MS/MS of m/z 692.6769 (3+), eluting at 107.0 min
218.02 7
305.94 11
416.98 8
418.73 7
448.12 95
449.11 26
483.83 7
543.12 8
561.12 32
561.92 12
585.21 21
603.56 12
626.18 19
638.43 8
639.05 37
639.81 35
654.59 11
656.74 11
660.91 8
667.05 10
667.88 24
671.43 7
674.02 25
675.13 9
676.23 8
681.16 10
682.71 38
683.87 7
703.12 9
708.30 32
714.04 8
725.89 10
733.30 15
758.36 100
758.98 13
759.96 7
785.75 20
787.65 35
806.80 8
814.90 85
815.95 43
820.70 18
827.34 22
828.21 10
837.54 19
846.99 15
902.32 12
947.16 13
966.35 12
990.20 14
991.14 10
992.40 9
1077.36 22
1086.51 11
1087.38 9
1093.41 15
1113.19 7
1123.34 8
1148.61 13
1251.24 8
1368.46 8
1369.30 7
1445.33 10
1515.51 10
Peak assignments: 758.36 = b13²⁺, 448.12 = y4, 814.90 = b14²⁺, 708.30 = y6, 561.12 = y5, 449.11 = y4 isotope, 827.34 = b8, 585.21 = b6, 1093.41 = b10, 966.35 = y8-NH3, 902.32 = y15-NH3²⁺ or y15-H2O²⁺, 1086.51 = y9, 828.21 = b8 isotope, 1515.51 = b13, 1087.38 = y9 isotope, 1368.46 = b12, 418.73 = y7²⁺, 1369.30 = b12 isotope
Candidate: ALADDVELYCFQFLPFGK, 0.99
Chemical formula: C99H142N20O27S
Calculated monoisotopic mass: 2075.0074 Da
Error: +0.7 ppm
Bond coverage: 8 of 17
Residues the ladder does not order: A1-V6, E7-L8, P15-K18

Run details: Protein digestion was performed with trypsin. Method used for fragmentation: CID. Fragment m/z values are accurate only to about 0.5.